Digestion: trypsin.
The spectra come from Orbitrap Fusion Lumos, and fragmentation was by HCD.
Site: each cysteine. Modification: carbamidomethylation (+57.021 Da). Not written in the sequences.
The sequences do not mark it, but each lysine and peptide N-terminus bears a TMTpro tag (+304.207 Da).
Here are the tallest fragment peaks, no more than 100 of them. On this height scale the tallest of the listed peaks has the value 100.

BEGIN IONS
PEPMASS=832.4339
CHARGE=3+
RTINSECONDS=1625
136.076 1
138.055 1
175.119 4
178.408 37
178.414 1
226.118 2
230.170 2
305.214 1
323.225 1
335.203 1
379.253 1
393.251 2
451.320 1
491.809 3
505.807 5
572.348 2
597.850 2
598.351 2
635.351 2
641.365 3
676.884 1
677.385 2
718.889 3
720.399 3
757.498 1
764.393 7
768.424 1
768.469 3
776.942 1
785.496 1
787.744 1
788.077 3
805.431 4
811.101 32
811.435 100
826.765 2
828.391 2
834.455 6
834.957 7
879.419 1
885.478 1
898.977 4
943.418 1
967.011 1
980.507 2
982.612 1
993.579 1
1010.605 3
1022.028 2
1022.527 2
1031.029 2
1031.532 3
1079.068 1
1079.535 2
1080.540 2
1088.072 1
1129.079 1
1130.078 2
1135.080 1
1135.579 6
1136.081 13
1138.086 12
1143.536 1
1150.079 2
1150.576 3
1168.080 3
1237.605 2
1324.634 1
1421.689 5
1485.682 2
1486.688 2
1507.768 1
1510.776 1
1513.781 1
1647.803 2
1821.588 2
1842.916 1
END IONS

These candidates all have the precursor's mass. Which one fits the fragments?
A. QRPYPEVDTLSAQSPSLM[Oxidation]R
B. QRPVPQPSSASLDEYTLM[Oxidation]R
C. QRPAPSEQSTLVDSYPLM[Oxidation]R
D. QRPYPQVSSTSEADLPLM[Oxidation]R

Answer: B (QRPVPQPSSASLDEYTLM[Oxidation]R). Matched b and y fragment ions: 2 for A, 18 for B, 2 for C and 4 for D.

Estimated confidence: almost certain
Peak annotations: precursor-CH4SO+++ at 811.101, y6-CH4SO at 764.393, b13++ M+1 at 834.957, b13++ at 834.455, y13-CH4SO at 1421.689, b6++ at 505.807, b14++ at 898.977, y1 at 175.119, b16++ M+1 at 1031.532, y10-CH4SO at 1150.576, b4-NH3 at 768.469, b11++ at 720.399, b6 at 1010.605, b9++ at 641.365, precursor-NH3+++ at 826.765, b2-NH3 at 572.348, y13 M+1 at 1486.688, b16-NH3++ at 1022.527, y11-CH4SO at 1237.605, y6 at 828.391, y9-CH4SO M+1 at 1080.540, y9-CH4SO at 1079.535, y5-CH4SO at 635.351, b4++ at 393.251, b8++ M+1 at 598.351, b15++ at 980.507, b16++ at 1031.029, b8++ at 597.850, b16-H2O++ at 1022.028, y13 at 1485.682, y7-CH4SO at 879.419, b3-NH3++ at 335.203, b4 at 785.496, a6 at 982.612, a4 at 757.498, y12-CH4SO at 1324.634, b12++ at 776.942, b10++ at 676.884, b6-NH3 at 993.579, b17-NH3++ at 1079.068, b12-NH3++ at 768.424, tag ion at 305.214, y17-CH4SO at 1842.916, Y immonium at 136.076, y9 at 1143.536, y7 at 943.418